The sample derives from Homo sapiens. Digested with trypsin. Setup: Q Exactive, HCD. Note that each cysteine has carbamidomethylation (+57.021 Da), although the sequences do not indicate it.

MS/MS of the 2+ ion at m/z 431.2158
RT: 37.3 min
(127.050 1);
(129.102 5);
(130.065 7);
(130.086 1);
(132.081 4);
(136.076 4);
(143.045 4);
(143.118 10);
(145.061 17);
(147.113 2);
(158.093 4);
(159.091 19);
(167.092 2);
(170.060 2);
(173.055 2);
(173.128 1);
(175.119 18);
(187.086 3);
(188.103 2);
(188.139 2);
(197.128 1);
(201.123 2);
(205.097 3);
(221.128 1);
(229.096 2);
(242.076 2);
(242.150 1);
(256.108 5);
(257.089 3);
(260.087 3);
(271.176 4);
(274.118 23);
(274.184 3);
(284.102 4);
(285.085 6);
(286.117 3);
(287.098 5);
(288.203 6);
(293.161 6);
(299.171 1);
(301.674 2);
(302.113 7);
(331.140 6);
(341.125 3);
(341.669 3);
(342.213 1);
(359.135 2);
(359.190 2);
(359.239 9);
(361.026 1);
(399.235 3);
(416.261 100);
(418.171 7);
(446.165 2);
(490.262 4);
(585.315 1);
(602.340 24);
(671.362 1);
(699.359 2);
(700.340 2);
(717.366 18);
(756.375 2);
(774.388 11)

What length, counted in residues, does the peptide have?
It contains 8 residues.

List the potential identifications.
SGN[Deamidated]WGALR
Confidence: confident
Next best: none

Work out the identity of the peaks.
m/z 175.119: y1
m/z 288.203: y2
m/z 359.239: y3
m/z 416.261: y4
m/z 602.340: y5
m/z 301.674: y5^2
m/z 717.366: y6
m/z 359.190: y6^2
m/z 774.388: y7
m/z 145.061: b2
m/z 260.087: b3
m/z 446.165: b4
m/z 158.093: y1-17
m/z 271.176: y2-17
m/z 342.213: y3-17
m/z 399.235: y4-17
m/z 585.315: y5-17
m/z 293.161: y5-17^2
m/z 700.340: y6-17
m/z 127.050: b2-18
m/z 242.076: b3-18
m/z 418.171: a4
m/z 173.055: internal GN[Deamidated]
m/z 242.150: internal GAL
m/z 274.118: internal N[Deamidated]W-28
m/z 302.113: internal N[Deamidated]W
m/z 359.135: internal GN[Deamidated]W
m/z 159.091: imm(W)

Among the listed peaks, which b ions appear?
b2, b3 and b4.